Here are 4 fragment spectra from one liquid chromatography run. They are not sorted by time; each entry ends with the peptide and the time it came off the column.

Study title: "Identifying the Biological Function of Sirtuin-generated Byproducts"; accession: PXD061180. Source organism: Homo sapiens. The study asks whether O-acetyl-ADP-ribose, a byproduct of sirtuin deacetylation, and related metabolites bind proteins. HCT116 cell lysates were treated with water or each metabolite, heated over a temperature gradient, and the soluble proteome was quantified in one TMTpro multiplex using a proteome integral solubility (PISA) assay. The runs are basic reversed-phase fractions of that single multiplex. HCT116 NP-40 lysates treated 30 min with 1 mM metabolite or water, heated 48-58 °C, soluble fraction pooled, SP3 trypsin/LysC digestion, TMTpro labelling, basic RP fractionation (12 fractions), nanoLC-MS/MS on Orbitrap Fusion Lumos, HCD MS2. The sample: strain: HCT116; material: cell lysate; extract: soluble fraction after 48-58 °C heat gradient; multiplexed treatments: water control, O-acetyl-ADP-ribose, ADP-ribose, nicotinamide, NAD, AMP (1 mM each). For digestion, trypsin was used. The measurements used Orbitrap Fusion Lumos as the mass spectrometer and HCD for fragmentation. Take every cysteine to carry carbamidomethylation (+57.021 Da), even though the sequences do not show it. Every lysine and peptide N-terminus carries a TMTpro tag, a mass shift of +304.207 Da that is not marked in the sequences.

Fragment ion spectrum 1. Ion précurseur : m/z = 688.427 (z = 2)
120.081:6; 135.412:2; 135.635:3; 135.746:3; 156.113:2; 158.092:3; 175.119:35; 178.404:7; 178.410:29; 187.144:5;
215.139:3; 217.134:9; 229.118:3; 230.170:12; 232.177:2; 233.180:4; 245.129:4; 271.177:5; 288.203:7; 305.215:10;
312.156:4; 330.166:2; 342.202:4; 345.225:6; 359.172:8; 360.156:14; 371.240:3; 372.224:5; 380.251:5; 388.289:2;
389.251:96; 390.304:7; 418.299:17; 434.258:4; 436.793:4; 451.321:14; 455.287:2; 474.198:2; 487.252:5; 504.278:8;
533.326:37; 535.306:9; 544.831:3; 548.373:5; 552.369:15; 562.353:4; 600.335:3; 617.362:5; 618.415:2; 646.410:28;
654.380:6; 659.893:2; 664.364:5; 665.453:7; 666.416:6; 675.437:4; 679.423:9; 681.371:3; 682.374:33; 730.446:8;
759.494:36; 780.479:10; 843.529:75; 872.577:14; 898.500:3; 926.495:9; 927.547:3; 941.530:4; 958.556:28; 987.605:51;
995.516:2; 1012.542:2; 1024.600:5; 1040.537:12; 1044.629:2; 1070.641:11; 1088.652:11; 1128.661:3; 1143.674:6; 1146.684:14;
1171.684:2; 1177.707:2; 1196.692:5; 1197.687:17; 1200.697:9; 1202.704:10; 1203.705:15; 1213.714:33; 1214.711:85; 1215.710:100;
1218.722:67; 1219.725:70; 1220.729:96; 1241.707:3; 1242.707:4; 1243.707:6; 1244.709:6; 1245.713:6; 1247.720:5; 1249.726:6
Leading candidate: IDILLDTIR
Confidence in the match: very high, 99%
Peak annotations: 158.09 -> y1-NH3 | 175.12 -> y1 | 271.18 -> y2-NH3 | 288.20 -> y2 | 305.22 -> tag ion | 312.16 -> int(LDT-H2O) | 330.17 -> int(LDT) | 342.20 -> int(DIL) | 371.24 -> y3-H2O | 372.22 -> y3-NH3 | 389.25 -> y3 | 390.30 -> a1 | 418.30 -> b1 | 455.29 -> int(DILL) | 487.25 -> y4-NH3 | 504.28 -> y4 | 533.33 -> b2 | 600.34 -> y5-NH3 | 617.36 -> y5 | 618.42 -> a3 | 646.41 -> b3 | 679.42 -> p-H2O++ | 730.45 -> y6 | 759.49 -> b4 | 843.53 -> y7 | 872.58 -> b5 | 941.53 -> y8-NH3 | 958.56 -> y8 | 987.61 -> b6 | 1070.64 -> b7-H2O | 1088.65 -> b7
Eluted at 84.6 min

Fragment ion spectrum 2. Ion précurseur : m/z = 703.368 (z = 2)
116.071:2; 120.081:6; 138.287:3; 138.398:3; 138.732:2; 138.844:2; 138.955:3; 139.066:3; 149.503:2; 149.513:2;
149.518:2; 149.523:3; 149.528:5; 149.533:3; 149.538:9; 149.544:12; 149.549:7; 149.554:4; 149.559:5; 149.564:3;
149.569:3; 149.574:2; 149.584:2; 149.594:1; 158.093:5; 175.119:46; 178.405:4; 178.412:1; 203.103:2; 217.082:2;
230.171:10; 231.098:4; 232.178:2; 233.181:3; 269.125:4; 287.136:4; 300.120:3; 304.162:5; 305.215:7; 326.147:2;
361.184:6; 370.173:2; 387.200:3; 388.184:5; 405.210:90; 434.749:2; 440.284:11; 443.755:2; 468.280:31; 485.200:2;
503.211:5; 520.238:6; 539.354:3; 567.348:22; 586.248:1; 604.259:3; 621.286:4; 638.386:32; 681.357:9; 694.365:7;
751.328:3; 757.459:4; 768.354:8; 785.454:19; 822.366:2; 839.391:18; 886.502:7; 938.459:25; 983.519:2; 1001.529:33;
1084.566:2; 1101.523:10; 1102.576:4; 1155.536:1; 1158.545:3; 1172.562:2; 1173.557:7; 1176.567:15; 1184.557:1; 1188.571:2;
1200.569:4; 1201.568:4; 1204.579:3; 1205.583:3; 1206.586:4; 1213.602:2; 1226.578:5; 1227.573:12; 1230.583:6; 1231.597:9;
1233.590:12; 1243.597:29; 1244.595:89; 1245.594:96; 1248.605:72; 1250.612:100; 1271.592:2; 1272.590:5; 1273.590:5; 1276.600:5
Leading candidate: YVAFTDTER
Confidence in the match: very high, 99%
Peak annotations: 120.08 -> imm. F | 158.09 -> y1-NH3 | 175.12 -> y1 | 287.14 -> y2-NH3 | 304.16 -> y2 | 305.22 -> tag ion | 387.20 -> y3-H2O | 388.18 -> y3-NH3 | 405.21 -> y3 | 440.28 -> a1 | 468.28 -> b1 | 503.21 -> y4-NH3 | 520.24 -> y4 | 539.35 -> a2 | 567.35 -> b2 | 604.26 -> y5-NH3 | 621.29 -> y5 | 638.39 -> b3 | 694.37 -> p-H2O++ | 751.33 -> y6-NH3 | 757.46 -> a4 | 768.35 -> y6 | 785.45 -> b4 | 822.37 -> y7-NH3 | 839.39 -> y7 | 886.50 -> b5 | 938.46 -> y8 | 983.52 -> b6-H2O | 1001.53 -> b6 | 1084.57 -> b7-H2O | 1102.58 -> b7 | 1213.60 -> b8-H2O
Eluted at 24.4 min

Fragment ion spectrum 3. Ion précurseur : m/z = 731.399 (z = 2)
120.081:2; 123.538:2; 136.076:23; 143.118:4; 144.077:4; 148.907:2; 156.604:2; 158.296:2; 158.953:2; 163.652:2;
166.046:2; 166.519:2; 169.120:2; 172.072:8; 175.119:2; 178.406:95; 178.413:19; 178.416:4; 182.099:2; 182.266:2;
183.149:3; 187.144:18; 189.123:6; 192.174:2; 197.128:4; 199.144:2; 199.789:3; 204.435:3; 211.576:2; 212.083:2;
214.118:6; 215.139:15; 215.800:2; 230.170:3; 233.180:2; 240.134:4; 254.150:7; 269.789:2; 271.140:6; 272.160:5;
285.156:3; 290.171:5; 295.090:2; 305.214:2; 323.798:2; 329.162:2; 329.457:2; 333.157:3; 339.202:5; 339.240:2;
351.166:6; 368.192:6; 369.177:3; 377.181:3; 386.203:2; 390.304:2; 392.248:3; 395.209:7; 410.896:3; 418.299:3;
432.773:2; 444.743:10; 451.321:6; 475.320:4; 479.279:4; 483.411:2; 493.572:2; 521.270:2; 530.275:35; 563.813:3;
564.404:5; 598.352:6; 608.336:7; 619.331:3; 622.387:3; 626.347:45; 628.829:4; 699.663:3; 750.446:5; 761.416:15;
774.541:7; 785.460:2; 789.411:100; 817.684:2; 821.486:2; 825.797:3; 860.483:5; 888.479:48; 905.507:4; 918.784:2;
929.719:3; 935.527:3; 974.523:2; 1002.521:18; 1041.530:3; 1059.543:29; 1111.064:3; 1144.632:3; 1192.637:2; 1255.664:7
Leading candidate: SSFYVNGLTLG
Confidence in the match: very high, 99%
Peak annotations: 120.08 -> imm. F | 136.08 -> imm. Y | 144.08 -> int(NG-CO) | 172.07 -> int(NG) | 187.14 -> int(LT-CO) | 189.12 -> y2 | 197.13 -> int(LT-H2O) | 214.12 -> int(VN) | 215.14 -> int(LT) | 271.14 -> int(VNG) | 272.16 -> y3-H2O | 285.16 -> int(NGL) | 290.17 -> y3 | 305.21 -> tag ion | 377.18 -> int(YVN) | 386.20 -> int(NGLT) | 392.25 -> b1 | 479.28 -> b2 | 598.35 -> a3 | 608.34 -> b3-H2O | 626.35 -> b3 | 761.42 -> a4 | 789.41 -> b4 | 860.48 -> a5 | 888.48 -> b5 | 974.52 -> a6 | 1002.52 -> b6 | 1041.53 -> b7-H2O | 1059.54 -> b7 | 1255.66 -> b9-H2O
Eluted at 76.1 min

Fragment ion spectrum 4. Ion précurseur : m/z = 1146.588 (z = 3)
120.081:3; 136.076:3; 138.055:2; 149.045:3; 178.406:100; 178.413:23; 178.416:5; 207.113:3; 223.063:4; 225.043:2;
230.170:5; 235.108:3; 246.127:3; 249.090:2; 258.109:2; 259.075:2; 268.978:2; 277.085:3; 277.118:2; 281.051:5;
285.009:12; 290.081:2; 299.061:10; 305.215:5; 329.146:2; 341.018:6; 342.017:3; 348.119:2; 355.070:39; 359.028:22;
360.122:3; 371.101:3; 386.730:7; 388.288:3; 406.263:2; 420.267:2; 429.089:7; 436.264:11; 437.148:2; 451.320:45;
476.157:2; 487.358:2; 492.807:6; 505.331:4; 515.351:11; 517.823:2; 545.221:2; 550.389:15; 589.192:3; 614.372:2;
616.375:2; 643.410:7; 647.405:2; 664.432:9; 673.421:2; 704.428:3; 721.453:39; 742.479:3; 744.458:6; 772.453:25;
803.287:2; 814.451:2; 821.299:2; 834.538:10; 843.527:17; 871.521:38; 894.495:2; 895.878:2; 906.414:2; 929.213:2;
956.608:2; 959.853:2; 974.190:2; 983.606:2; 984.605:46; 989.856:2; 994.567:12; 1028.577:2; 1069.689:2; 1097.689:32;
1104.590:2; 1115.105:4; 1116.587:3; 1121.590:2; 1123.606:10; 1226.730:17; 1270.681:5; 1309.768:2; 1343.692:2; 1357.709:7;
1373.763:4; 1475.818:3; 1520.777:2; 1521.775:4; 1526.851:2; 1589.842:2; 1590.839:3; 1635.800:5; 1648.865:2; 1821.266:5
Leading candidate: PIQEVLIEM[Oxidation]TDGGVDYSFECIGNVK
Confidence in the match: very high, 99%
Peak annotations: 120.08 -> imm. F | 136.08 -> imm. Y | 207.11 -> int(SF-CO) | 235.11 -> int(SF) | 249.09 -> int(M[Oxidation]T) | 258.11 -> int(QE) | 259.08 -> int(EM[Oxidation]-H2O) | 277.09 -> int(EM[Oxidation]) | 277.12 -> int(FE) | 290.08 -> int(EC) | 305.22 -> tag ion | 329.15 -> int(DGGV) | 437.15 -> int(FEC) | 451.32 -> y1 | 487.36 -> a2 | 515.35 -> b2 | 550.39 -> y2 | 643.41 -> b3 | 647.41 -> y3-NH3 | 664.43 -> y3 | 704.43 -> y4-NH3 | 721.45 -> y4 | 744.46 -> a4 | 772.45 -> b4 | 834.54 -> y5 | 843.53 -> a5 | 871.52 -> b5 | 956.61 -> a6 | 984.61 -> b6 | 994.57 -> y6 | 1069.69 -> a7 | 1097.69 -> b7 | 1123.61 -> y7 | 1226.73 -> b8 | 1270.68 -> y8 | 1309.77 -> b9-CH4SO | 1357.71 -> y9 | 1373.76 -> b9 | 1520.78 -> y10 | 1589.84 -> b11 | 1590.84 -> b11 13C | 1635.80 -> y11
Eluted at 88.5 min